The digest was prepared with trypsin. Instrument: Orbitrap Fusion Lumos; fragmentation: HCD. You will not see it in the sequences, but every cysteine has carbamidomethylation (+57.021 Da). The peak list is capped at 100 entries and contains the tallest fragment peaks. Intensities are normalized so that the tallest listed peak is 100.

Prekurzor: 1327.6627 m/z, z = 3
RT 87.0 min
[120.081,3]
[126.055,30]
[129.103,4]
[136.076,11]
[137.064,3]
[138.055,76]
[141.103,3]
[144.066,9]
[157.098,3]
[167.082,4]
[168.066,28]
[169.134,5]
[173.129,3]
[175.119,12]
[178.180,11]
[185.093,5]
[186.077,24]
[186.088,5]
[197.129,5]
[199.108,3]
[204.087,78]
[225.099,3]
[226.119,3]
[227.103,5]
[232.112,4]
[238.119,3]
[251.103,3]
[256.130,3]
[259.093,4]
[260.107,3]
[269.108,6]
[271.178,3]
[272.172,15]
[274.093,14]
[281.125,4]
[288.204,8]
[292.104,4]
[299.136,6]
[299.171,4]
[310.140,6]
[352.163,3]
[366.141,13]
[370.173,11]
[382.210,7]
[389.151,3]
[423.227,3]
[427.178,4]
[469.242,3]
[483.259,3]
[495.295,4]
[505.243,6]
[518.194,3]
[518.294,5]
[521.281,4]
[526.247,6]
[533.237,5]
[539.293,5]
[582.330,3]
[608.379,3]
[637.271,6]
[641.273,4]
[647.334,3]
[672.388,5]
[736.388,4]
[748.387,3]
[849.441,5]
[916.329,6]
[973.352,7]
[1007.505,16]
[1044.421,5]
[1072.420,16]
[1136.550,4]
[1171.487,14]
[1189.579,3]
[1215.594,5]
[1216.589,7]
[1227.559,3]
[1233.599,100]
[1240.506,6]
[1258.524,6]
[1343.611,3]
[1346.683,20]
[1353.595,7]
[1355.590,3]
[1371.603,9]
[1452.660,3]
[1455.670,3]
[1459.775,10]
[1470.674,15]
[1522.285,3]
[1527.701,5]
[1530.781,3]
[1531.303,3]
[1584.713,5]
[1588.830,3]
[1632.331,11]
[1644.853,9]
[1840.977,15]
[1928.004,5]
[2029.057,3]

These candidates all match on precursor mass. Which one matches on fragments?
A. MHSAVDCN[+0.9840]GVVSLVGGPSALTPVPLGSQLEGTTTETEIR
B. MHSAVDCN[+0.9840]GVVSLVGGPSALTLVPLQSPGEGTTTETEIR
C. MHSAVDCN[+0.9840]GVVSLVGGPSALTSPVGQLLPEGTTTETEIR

Option: C; peptide: MHSAVDCN[+0.9840]GVVSLVGGPSALTSPVGQLLPEGTTTETEIR.

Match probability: 0.99
Fragment ions:
175.119: y1
238.119: internal-PSA-H2O
256.130: internal-PSA
269.108: b2
271.178: y2-NH3
288.204: y2
299.136: internal-GGPS
299.171: internal-GQL
382.210: internal-PVGQ
427.178: b4
495.295: internal-PVGQL
518.294: y4
526.247: b5
608.379: internal-PVGQLL
641.273: b6
647.334: y5
748.387: y6
849.441: y7
916.329: b8
973.352: b9
1007.505: y9
1044.421: a10
1072.420: b10
1136.550: y10
1171.487: b11
1215.594: y11-H2O
1216.589: y11-H2O M+1
1233.599: y11
1240.506: b12-H2O
1258.524: b12
1343.611: a13
1346.683: y12
1353.595: b13-H2O
1371.603: b13
1452.660: b14-H2O
1459.775: y13
1470.674: b14
1527.701: b15
1584.713: b16
1644.853: y15
1840.977: y17
1928.004: y18
2029.057: y19